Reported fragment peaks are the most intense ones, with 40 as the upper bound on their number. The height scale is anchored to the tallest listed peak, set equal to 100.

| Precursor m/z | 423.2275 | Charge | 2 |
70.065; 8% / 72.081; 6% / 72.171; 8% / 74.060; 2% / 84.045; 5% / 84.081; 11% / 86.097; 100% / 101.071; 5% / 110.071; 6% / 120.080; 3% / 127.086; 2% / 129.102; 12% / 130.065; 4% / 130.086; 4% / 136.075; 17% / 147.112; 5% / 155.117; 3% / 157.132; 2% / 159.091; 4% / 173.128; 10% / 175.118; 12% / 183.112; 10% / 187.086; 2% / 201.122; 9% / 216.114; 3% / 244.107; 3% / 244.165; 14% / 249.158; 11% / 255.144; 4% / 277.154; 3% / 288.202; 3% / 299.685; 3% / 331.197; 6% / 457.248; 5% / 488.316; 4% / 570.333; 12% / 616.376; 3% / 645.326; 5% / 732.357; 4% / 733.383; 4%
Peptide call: LSGWASPK
Confidence: almost certain, 99%
Calculated monoisotopic mass: 844.4443 Da
Explained intensity: 61%
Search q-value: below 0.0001
Taxon: Nitrospira moscoviensis
Precursor neutral mass: 844.440 Da
Order not fixed by the main ion series: G3-A5
Peak identities: imm P 70.065, imm K-17 84.081, imm L/I 86.097, y1-18 129.102, y1-17 130.086, y1 147.112, imm W 159.091, a2 173.128, b2-18 183.112, b2 201.122, internal GW-28 216.114, internal GW 244.107, y2 244.165, y3 331.197, y6 645.326, y7 732.357

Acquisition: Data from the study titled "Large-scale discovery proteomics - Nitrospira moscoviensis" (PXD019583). This one is from Nitrospira moscoviensis. Recorded for this sample: run type: fraction series; strain: M-1; genome: NZ_CP011801.1; material: cells; medium: NOB mineral salts medium with nitrite; setting: membrane bioreactor, steady state; extract: soluble protein fraction, high pH reversed-phase fractionated; fraction: high pH fraction 8. Enzymatic digestion was performed using trypsin. The instrument was Q Exactive.